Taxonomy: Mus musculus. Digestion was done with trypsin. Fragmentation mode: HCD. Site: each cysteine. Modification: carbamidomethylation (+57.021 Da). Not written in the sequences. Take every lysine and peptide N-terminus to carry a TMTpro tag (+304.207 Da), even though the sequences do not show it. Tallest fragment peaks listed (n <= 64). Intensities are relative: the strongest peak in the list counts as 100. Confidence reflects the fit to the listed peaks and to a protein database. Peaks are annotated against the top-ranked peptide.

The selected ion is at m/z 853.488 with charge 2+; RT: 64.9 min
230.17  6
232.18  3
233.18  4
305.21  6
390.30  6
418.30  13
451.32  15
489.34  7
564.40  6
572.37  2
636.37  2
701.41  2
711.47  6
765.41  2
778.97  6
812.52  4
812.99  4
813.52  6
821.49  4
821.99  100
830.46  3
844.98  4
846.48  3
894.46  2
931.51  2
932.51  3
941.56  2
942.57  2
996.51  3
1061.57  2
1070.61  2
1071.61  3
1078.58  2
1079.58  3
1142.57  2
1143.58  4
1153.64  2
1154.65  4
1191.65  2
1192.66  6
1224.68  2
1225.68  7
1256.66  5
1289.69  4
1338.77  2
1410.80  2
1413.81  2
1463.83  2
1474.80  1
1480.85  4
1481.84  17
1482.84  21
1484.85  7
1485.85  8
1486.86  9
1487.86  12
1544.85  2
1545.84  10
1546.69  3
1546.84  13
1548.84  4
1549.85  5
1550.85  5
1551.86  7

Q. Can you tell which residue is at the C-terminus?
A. Lysine, K.

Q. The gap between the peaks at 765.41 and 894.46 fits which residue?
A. Taking the difference yields 129.05, in agreement with glutamate (E), residue mass 129.04.

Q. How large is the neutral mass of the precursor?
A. By the relation M = (m/z − 1.00728) × 2, M is 1704.961 Da.

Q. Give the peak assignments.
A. y1 (451.32), b1 (418.30), b2 (489.34), y2 (564.40), cleaved tag (305.21), a1 (390.30), y3 (711.47), y4 (812.52), precursor-CH4SO++ (821.49), b5-CH4SO (830.46), y8-CH4SO (1224.68), b6-CH4SO (931.51), b4-CH4SO (701.41), b8-CH4SO (1191.65), b3-CH4SO (572.37), b7-CH4SO (1078.58), b5 (894.46), y6 (1070.61), b3 (636.37), y5 (941.56), y7-CH4SO (1153.64), b4 (765.41), b7 (1142.57)

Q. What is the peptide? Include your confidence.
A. LAM(ox)EETFLK, probability 0.99

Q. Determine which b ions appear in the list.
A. b1, b2, b3, b4, b5 and b7.

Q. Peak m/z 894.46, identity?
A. mz=894.46; ion=b5; description=the first 5 residues (LAMEE), charge 1+

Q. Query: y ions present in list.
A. y1, y2, y3, y4, y5 and y6.